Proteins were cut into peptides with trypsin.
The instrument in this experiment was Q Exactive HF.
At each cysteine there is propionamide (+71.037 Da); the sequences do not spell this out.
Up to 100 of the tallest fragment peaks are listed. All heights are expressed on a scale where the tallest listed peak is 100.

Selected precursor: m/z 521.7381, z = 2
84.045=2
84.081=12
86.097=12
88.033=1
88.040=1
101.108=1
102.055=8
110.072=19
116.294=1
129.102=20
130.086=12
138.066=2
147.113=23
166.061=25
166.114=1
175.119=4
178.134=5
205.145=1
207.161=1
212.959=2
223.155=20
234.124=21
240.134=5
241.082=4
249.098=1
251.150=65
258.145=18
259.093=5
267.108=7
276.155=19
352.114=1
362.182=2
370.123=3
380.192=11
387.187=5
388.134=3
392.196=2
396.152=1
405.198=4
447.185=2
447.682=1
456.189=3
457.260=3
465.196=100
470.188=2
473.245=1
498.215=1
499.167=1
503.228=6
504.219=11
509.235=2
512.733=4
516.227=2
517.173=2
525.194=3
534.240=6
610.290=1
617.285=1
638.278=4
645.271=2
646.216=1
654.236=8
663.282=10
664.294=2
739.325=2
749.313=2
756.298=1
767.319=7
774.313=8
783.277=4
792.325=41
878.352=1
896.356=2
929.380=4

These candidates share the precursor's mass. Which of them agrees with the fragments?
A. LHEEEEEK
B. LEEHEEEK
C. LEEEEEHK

A, LHEEEEEK.

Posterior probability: 99%
Peak labels: 84.05 -> Imm-E-H2O, 84.08 -> Imm-K-NH3, 86.10 -> Imm-L/I, 101.11 -> Imm-K, 102.06 -> Imm-E, 110.07 -> Imm-H, 129.10 -> y1-H2O, 130.09 -> y1-NH3, 147.11 -> y1, 223.16 -> a2, 241.08 -> int EE-H2O, 249.10 -> int HE-H2O, 251.15 -> b2, 258.15 -> y2-H2O, 259.09 -> int EE, 267.11 -> int HE, 276.16 -> y2, 362.18 -> b3-H2O, 370.12 -> int EEE-H2O, 380.19 -> b3, 387.19 -> y3-H2O, 388.13 -> int EEE, 396.15 -> int HEE, 405.20 -> y3, 456.19 -> y7-H2O++, 465.20 -> y7++, 509.24 -> b4, 512.73 -> precursor-H2O++, 516.23 -> y4-H2O, 525.19 -> int HEEE, 534.24 -> y4, 638.28 -> b5, 645.27 -> y5-H2O, 663.28 -> y5, 739.33 -> a6, 749.31 -> b6-H2O, 767.32 -> b6, 774.31 -> y6-H2O, 792.33 -> y6, 878.35 -> b7-H2O, 896.36 -> b7, 929.38 -> y7